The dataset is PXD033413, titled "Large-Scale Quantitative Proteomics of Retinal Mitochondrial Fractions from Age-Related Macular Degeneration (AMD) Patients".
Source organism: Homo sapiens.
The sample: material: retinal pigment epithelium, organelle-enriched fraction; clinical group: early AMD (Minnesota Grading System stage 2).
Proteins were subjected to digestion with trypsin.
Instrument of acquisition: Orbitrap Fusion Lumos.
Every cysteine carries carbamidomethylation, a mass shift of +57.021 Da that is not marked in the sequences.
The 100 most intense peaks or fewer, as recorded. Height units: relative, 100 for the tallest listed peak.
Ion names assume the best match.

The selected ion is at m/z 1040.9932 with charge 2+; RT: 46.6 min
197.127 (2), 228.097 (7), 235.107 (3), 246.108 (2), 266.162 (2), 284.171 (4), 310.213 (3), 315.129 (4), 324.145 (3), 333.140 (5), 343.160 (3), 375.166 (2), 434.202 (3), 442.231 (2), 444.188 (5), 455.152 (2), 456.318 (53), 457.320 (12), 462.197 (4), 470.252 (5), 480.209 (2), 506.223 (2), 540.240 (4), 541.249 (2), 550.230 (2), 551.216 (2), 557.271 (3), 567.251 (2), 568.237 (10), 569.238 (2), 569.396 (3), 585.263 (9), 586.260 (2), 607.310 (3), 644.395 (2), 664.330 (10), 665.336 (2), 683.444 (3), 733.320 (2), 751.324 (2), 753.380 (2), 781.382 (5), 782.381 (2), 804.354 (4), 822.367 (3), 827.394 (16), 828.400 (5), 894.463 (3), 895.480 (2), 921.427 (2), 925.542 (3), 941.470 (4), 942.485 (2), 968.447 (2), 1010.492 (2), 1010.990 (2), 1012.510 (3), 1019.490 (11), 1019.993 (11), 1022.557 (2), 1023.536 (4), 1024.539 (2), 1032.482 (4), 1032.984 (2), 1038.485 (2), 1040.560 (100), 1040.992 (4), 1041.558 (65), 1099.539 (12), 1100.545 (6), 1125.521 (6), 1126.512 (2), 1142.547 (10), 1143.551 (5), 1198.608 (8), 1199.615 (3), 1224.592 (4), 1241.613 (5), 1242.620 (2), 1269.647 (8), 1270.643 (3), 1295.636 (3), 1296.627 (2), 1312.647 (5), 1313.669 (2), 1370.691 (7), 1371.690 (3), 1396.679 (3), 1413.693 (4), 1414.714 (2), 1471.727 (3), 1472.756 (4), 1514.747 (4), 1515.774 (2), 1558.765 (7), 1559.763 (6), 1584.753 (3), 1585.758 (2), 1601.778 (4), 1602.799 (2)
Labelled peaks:
228.097,b3-H2O
246.108,b3
266.162,y2-H2O
284.171,y2
315.129,b4-H2O
333.140,b4
462.197,b5-H2O
470.252,y3
480.209,b5
607.310,y4
664.330,y5
665.336,y5 isotope
751.324,b8-H2O
822.367,b9-H2O
827.394,y6
828.400,y6 isotope
921.427,b10-H2O
1032.482,precursor-NH3²⁺
1032.984,precursor-NH3²⁺ isotope
1038.485,y8-NH3
1040.992,precursor²⁺
1125.521,y9-NH3
1142.547,y9
1143.551,y9 isotope
1224.592,y10-NH3
1241.613,y10
1242.620,y10 isotope
1295.636,y11-NH3
1312.647,y11
1396.679,y12-NH3
1413.693,y12
1514.747,y13
1584.753,y14-NH3
1585.758,y14-NH3 isotope
1601.778,y14
Ranked matches:
  SSASFSTTAVSAR(+0.98)YGHWHK: good
Mods: citrullination on R13
Molecular formula: C92H133N27O29
Monoisotopic mass: 2079.9763 Da
Precursor error: -2.1 ppm
Cleavages seen: 13 of 18
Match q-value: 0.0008
Organism: Homo sapiens
Observed mass: 2079.972 Da
Residues whose order the peaks leave open: S1-A3, S11-R13, H18-K19